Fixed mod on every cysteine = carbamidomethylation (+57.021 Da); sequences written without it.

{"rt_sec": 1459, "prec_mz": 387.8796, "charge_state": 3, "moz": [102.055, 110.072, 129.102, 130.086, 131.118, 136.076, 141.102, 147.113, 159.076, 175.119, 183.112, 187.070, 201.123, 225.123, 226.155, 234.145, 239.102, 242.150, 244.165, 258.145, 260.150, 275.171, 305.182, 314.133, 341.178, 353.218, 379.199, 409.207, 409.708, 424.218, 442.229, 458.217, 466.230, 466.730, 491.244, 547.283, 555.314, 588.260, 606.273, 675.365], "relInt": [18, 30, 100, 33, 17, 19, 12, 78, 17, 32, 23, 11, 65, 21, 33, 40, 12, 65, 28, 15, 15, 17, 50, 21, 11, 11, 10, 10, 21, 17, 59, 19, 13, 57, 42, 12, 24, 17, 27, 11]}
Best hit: QAIVAMMNRK (confidence 55%); alternatively KSCPVVRMGK (confidence 10%)
Ions assigned for the leading candidate: 129.10 = y1-18; 130.09 = y1-17; 147.11 = y1

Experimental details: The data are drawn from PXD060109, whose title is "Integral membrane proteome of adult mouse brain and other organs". The sample comes from Mus musculus. Recorded for this sample: genotype: wild type; material: spleen; extract: integral membrane fraction (carbonate-extracted); time: adult. Digest: trypsin.